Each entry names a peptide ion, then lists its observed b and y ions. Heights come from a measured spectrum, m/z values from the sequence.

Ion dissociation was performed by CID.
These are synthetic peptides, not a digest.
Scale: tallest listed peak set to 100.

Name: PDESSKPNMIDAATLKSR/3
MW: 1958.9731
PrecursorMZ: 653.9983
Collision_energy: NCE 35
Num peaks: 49
213.0870 15 b2
252.1686 2 y4²⁺
262.1510 12 y2
302.6925 12 y5²⁺
322.6479 1 b6²⁺
338.2110 7 y6²⁺
342.1296 21 b3
371.1743 1 b7²⁺
373.7296 28 y7²⁺
390.2459 23 y3
428.1958 4 b8²⁺
429.1616 14 b4
431.2431 14 y8²⁺
487.7851 11 y9²⁺
493.7160 11 b9²⁺
503.3300 31 y4
516.1936 12 b5
550.2581 8 b10²⁺
553.3054 8 y10²⁺
604.3777 62 y5
607.7715 20 b11²⁺
610.3268 12 y11²⁺
643.2901 9 b12²⁺
644.2886 28 b6
658.8532 13 y12²⁺
675.4148 41 y6
678.8087 7 b13²⁺
722.9007 30 y13²⁺
729.3325 11 b14²⁺
741.3414 6 b7
746.4519 53 y7
766.4167 24 y14²⁺
785.8745 6 b15²⁺
809.9327 53 y15²⁺
849.9220 8 b16²⁺
855.3843 7 b8
861.4789 100 y8
874.4540 94 y16²⁺
893.4380 12 b17²⁺
931.9675 74 y17²⁺
974.5629 20 y9
986.4247 14 b9
1099.5088 8 b10
1105.6034 5 y10
1214.5358 10 b11
1219.6464 1 y11
1285.5729 2 b12
1316.6991 11 y12
1356.6100 2 b13

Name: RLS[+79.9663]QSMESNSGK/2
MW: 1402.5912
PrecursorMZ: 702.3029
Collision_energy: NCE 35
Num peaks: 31
204.1343 6 y2
270.1924 54 b2
291.1663 21 y3
376.6658 3 y7²⁺
392.1646 2 b6²⁺
405.2092 36 y4
420.1818 9 y8²⁺
437.1908 6 b3
456.6859 16 b7²⁺
484.2111 17 y9²⁺
492.2412 100 y5
500.2019 8 b8²⁺
557.2234 5 b9²⁺
565.2494 93 b4
567.7103 4 y10²⁺
600.7394 23 b10²⁺
621.2839 81 y6
624.2523 28 y11²⁺
629.2501 31 b11²⁺
652.2814 47 b5
752.3243 23 y7
783.3219 5 b6
839.3564 63 y8
912.3645 59 b7
967.4149 79 y9
999.3965 7 b8
1113.4395 17 b9
1134.4133 41 y10
1200.4714 21 b10
1247.4973 7 y11
1257.4929 34 b11

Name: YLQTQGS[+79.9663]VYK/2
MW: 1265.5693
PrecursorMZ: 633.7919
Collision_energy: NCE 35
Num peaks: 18
277.1547 44 b2
310.1761 17 y2
317.1358 4 y5²⁺
381.1651 4 y6²⁺
405.2133 51 b3
409.2445 7 y3
431.6890 7 y7²⁺
495.7182 33 y8²⁺
506.2609 33 b4
552.2603 37 y9²⁺
576.2429 100 y4
691.3409 4 b6
761.3229 16 y6
858.3394 2 b7
862.3706 79 y7
957.4077 1 b8
990.4292 13 y8
1120.4711 5 b9

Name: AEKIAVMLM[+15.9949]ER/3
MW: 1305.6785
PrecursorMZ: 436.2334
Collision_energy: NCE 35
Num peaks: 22
175.1190 8 y1
201.0870 14 b2
282.6441 11 y4²⁺
304.1616 14 y2
306.6894 14 b6²⁺
329.1819 2 b3
348.1644 73 y5²⁺
372.2097 13 b7²⁺
397.6986 19 y6²⁺
428.7517 8 b8²⁺
442.2660 2 b4
451.1969 17 y3
489.7592 4 y8²⁺
502.2694 5 b9²⁺
513.3031 11 b5
553.8066 100 y9²⁺
564.2810 22 y4
566.7906 3 b10²⁺
612.3715 33 b6
618.3279 5 y10²⁺
695.3215 21 y5
743.4120 9 b7

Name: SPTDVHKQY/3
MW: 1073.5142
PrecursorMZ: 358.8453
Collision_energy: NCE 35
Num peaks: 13
182.0812 1 y1
185.0921 6 b2
288.1505 2 y4²⁺
319.1506 1 b6²⁺
337.6847 100 y5²⁺
383.1981 10 b7²⁺
395.1981 2 y6²⁺
401.1667 23 b4
438.2347 4 y3
445.7220 34 y7²⁺
447.2274 3 b8²⁺
494.2484 21 y8²⁺
575.2936 1 y4

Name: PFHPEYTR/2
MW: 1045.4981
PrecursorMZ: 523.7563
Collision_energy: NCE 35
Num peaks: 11
245.1284 3 b2
284.6399 3 y4²⁺
333.1663 4 y5²⁺
382.1874 37 b3
401.6957 75 y6²⁺
439.2299 3 y3
475.2299 8 y7²⁺
568.2725 2 y4
608.2827 2 b5
665.3253 100 y5
802.3842 18 y6

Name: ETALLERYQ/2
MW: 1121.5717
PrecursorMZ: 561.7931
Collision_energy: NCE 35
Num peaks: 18
231.0975 12 b2
302.1347 21 b3
310.1397 14 y2
354.6874 1 y5²⁺
411.2294 2 y6²⁺
415.2187 18 b4
446.7480 8 y7²⁺
466.2408 34 y3
488.7585 3 b8²⁺
497.2718 2 y8²⁺
528.3028 25 b5
595.2834 100 y4
657.3454 8 b6
708.3675 84 y5
813.4465 19 b7
821.4516 19 y6
892.4887 33 y7
976.5098 28 b8

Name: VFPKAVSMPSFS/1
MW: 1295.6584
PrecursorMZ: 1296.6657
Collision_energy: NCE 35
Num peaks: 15
437.2031 4 y4
472.2918 1 b4
543.3289 7 b5
568.2435 1 y5
642.3973 22 b6
655.2756 3 y6
729.4294 6 b7
825.3811 4 y8
860.4698 100 b8
953.4761 3 y9
957.5226 3 b9
1044.5547 7 b10
1050.5288 64 y10
1191.6230 81 b11
1197.5973 4 y11

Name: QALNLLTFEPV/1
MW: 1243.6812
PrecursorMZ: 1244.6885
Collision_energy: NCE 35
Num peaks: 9
491.2500 1 y4
540.3140 2 b5
653.3981 6 b6
705.3818 1 y6
754.4457 8 b7
818.4658 1 y7
901.5142 18 b8
1030.5568 100 b9
1127.6095 8 b10

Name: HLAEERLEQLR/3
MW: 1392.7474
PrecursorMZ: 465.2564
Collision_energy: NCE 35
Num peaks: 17
175.1190 2 y1
251.1503 27 b2
322.1874 2 b3
368.6905 2 b6²⁺
407.7483 15 y6²⁺
416.2616 5 y3
451.2299 18 b4
472.2696 37 y7²⁺
489.7538 2 b8²⁺
536.7909 8 y8²⁺
545.3042 3 y4
553.7831 5 b9²⁺
572.3094 100 y9²⁺
580.2725 2 b5
610.3251 3 b10²⁺
628.8515 54 y10²⁺
658.3882 4 y5

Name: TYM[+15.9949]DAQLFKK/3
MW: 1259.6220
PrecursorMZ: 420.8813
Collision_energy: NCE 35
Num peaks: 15
147.1128 2 y1
265.1183 11 b2
268.1837 2 y4²⁺
275.2078 2 y2
332.2130 1 y5²⁺
367.7316 21 y6²⁺
412.1537 13 b3
498.7628 100 y8²⁺
527.1806 6 b4
535.3602 8 y4
580.2944 26 y9²⁺
598.2177 2 b5
663.4188 1 y5
726.2763 2 b6
734.4559 1 y6

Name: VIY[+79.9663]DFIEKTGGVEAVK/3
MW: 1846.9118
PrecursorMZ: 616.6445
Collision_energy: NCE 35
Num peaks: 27
213.1598 7 b2
317.2183 3 y3
380.7136 2 y8²⁺
444.7611 5 y9²⁺
446.2609 3 y4
456.1894 4 b3
509.2824 3 y10²⁺
545.3293 8 y5
565.8244 4 y11²⁺
571.2164 6 b4
595.2807 5 b9²⁺
602.3508 7 y6
639.3586 10 y12²⁺
659.3723 12 y7
696.8721 7 y13²⁺
701.8364 1 b12²⁺
718.2848 5 b5
760.4199 14 y8
766.3577 2 b13²⁺
801.8762 2 b14²⁺
818.3869 100 y14²⁺
831.3688 4 b6
874.9290 19 y15²⁺
888.5149 2 y9
960.4114 4 b7
1017.5575 3 y10
1088.5063 1 b8